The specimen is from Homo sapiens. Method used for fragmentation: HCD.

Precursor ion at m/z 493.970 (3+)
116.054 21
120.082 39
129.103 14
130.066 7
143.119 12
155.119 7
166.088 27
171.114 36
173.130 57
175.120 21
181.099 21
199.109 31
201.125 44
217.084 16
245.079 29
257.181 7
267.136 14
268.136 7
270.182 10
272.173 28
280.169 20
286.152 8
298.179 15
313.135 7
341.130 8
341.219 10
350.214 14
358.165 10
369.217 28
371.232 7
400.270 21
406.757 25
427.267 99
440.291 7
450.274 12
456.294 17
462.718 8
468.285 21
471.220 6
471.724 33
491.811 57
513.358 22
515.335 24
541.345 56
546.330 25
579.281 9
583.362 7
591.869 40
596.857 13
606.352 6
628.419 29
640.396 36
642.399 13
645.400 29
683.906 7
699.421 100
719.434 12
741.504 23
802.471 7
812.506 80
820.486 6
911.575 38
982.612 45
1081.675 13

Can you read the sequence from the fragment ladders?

A neutral mass of 1478.888 Da follows from the precursor at m/z 493.970 with charge 3+.

In the y series, reading runs from the C-terminus and begins at water plus a proton (19.018):
y1 175.120: +156.102 = R
y2 272.173: +97.053 = P
y3 400.270: +128.097 = K
y4 513.358: +113.088 = L/I
y5 642.399: +129.041 = E
y6 699.421: +57.022 = G
y7 812.506: +113.085 = L/I
y8 911.575: +99.069 = V
y9 982.612: +71.037 = A
y10 1081.675: +99.063 = V
Beyond the last y ion, up to the whole peptide (MH+): 398.22 = residues not identified by this step

b ions in order from the N-terminus, measured from a proton (1.007):
b2 201.125: +200.118 = a mass that would fit L/I + S, or T + V
b3 298.179: +97.054 = P

From b 298.179, y 1081.675 and the neutral mass: 101.05 = T

These steps get as far as {200.118}PTVAVLGELKPR, leaving the gaps open. Any L could be I.

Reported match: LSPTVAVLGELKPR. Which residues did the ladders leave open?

The gap of 200.118 is LS, calculated 200.116.
Peptide mass: 1478.882 Da (calculated).

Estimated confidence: confident
Labelled peaks:
143.12: int VA-CO
171.11: int VA
173.13: a2
175.12: y1
181.10: int PT-H2O
199.11: int PT
201.13: b2
257.18: y4^2
270.18: a3
272.17: y2
280.17: b3-H2O
298.18: b3
341.22: int AVLG
350.21: y6^2
369.22: int PTVA
371.23: int ELK
400.27: y3
406.76: y7^2
427.27: y12^3
456.29: y8^2
468.29: int ELKP
491.81: y9^2
513.36: y4
541.35: y10^2
591.87: y11^2
640.40: y12^2
642.40: y5
683.91: y13^2
699.42: y6
812.51: y7
911.58: y8
982.61: y9
1081.68: y10